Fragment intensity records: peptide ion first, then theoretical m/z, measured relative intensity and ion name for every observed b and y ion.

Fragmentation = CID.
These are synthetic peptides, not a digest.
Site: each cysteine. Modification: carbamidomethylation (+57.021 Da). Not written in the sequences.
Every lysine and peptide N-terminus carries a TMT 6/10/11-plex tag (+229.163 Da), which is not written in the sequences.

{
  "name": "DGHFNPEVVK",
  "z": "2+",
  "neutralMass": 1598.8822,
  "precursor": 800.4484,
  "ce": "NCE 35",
  "mass": [345.197, 376.276, 686.346, 475.344, 574.413, 539.278, 914.551, 1061.619, 1224.621, 1125.553, 1255.700, 1026.484, 703.455, 628.353, 897.442, 402.219, 563.280, 1198.678, 531.313, 599.843, 513.746, 612.814, 449.224],
  "intensity": [100, 92, 78, 69, 67, 51, 51, 40, 39, 38, 33, 31, 25, 21, 18, 15, 7, 7, 6, 6, 4, 3, 1],
  "annotation": ["b1", "y1", "b4", "y2", "y3", "b3", "y6", "y7", "b9", "b8", "y9", "b7", "y4", "y9++", "b6", "b2", "b8++", "y8", "y7++", "y8++", "b7++", "b9++", "b6++"]
}

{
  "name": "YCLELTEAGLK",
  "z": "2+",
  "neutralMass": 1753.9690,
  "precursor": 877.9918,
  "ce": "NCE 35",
  "mass": [795.391, 617.418, 847.509, 960.593, 546.381, 376.276, 1138.565, 908.475, 1089.635, 1209.602, 553.264, 1362.750, 746.461, 1009.523, 393.234, 666.348, 1266.624, 1379.708, 1202.719, 489.360],
  "intensity": [100, 87, 75, 60, 58, 56, 55, 51, 40, 40, 39, 36, 32, 32, 26, 26, 26, 26, 24, 16],
  "annotation": ["b4", "y4", "y6", "y7", "y3", "y1", "b7", "b5", "y8", "b8", "b2", "y10", "y5", "b6", "b1", "b3", "b9", "b10", "y9", "y2"]
}

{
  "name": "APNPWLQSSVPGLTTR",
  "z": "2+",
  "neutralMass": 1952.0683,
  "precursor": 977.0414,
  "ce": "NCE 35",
  "mass": [644.373, 1652.875, 1441.780, 1045.564, 917.505, 1309.710, 1158.648, 512.303, 908.519, 301.207, 795.435, 826.941, 830.473, 1210.642, 721.394, 1036.578, 743.441, 1123.610, 1344.727, 377.214, 609.356, 547.320, 778.415, 1555.823, 1576.869, 398.260, 1778.964, 490.298, 1463.784],
  "intensity": [100, 82, 47, 41, 39, 36, 34, 24, 24, 21, 18, 18, 17, 16, 15, 14, 11, 9, 8, 5, 5, 4, 4, 4, 4, 3, 3, 1, 1],
  "annotation": ["y6", "y15", "y13", "y10", "y9", "b10", "y11", "b3", "b6", "b1", "b5", "y15++", "y8", "b9", "y13++", "b7", "y7", "b8", "y12", "y3", "b4", "y5", "y14++", "y14", "b13", "b2", "b15", "y4", "b12"]
}